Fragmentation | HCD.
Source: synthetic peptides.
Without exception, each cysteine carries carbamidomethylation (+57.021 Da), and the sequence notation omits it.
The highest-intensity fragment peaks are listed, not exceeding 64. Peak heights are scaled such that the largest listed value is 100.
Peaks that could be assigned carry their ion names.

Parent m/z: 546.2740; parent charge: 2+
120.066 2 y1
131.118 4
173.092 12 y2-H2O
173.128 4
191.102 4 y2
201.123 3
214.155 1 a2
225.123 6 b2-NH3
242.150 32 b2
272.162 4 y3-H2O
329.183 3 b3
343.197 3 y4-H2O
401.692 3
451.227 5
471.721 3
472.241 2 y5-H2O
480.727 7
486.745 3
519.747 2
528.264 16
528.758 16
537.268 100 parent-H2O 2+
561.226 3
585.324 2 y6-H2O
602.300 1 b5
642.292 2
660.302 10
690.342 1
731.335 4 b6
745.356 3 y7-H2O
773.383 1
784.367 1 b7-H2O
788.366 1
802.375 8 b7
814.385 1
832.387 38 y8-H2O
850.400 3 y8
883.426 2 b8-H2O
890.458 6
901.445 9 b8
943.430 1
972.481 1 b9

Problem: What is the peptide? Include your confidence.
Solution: LQSCLEAVAT
Certainty: secure, 99%
Other candidates: none

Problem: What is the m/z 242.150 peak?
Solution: m/z 242.150 is labelled b2, which refers to the first 2 residues (LQ), charge 1+.